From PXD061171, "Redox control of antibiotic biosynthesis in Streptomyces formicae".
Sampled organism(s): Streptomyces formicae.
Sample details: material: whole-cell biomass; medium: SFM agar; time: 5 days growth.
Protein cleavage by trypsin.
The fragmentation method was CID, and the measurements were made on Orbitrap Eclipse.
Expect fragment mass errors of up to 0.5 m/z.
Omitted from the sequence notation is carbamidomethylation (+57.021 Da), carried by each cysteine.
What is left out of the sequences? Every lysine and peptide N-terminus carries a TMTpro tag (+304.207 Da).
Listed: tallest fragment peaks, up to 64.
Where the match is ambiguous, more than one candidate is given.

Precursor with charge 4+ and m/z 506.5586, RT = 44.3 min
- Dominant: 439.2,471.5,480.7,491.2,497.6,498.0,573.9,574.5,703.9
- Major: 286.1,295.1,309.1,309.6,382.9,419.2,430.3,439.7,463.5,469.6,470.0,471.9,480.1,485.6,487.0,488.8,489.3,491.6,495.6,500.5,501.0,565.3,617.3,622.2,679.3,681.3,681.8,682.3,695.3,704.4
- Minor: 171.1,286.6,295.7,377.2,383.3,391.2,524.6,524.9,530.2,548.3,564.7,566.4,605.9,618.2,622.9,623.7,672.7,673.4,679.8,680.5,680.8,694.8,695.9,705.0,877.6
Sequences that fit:
- NPTPKPNTGGK: 0.98
PTMs: only the fixed ones
Chemical formula: C71[13C]21H154N18[15N]6O25
Calculated mass: 2022.2044 Da
Error: +0.5 ppm
Share of listed intensity explained: 26%
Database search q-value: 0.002
Protein match: Secreted protein (KY5_1957c, A0A291Q657)
Protein positions: 295-305
Marked peaks: 391.2 [a1 or y5++] | 419.2 [b1] | 439.2 [y6++] | 470.0 [y8+++] | 548.3 [y3-NH3] | 564.7 [b5-H2O++] | 565.3 [y3] | 566.4 [y3 iso1] | 573.9 [b5++] | 617.3 [b3] | 618.2 [b3 iso1] | 622.9 [b6++] | 679.3 [b7++] | 703.9 [y8++] | 877.6 [y6]